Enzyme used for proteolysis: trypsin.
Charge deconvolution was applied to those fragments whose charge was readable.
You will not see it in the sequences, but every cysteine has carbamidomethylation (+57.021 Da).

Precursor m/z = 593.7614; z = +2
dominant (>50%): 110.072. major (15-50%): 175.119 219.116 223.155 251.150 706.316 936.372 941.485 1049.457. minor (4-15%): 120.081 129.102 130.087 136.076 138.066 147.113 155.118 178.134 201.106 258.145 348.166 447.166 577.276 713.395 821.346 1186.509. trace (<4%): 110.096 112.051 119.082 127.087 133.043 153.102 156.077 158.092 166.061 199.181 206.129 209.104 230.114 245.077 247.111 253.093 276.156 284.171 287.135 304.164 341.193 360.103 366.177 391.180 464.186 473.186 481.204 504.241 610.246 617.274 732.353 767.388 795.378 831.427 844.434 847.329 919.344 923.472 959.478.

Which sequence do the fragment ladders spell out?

Precursor (2+) at m/z 593.7614: neutral mass 1185.508 Da.

y ladder, read from the C-terminal end, beginning with water plus a proton (19.018):
y1 175.119: +156.101 = R
y2 304.164: +129.045 = E
y4 577.276: +273.112 = maybe C(+57.02) + L/I, or S + W; order not shown
y5 706.316: +129.040 = E
y6 821.346: +115.030 = D
y7 936.372: +115.026 = D
y8 1049.457: +113.085 = L/I
Subtract the last y ion from the whole peptide (MH+): 137.06 = H

For the b series, read from the N-terminus and start from a proton (1.007):
b2 251.150: +250.143 = maybe H + L/I; order not shown
b3 366.177: +115.027 = D
b4 481.204: +115.027 = D
b5 610.246: +129.042 = E

So far the sequence reads HLDDE<gap 273.112>ER, with masses in place of the unread parts. L is written for L/I.

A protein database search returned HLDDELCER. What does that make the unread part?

Gap 273.112 -> LC[+57.0215] (273.115)
Its calculated mass is 1185.508 Da, and the precursor gives 1185.508.

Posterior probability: 0.99
Ions assigned: y1 175.119, y2 304.164, y4 577.276, y5 706.316, y6 821.346, y7 936.372, y8 1049.457, b2 251.150, b3 366.177, b4 481.204, b5 610.246, y1-NH3 158.092, y2-NH3 287.135, y3-NH3 447.166, y7-NH3 919.344, b3-H2O 348.166, a2 223.155, parent 1186.509, int. DE 245.077, int. DDE 360.103, int. LDDE 473.186, immonium H 110.072, immonium C(cam) 133.043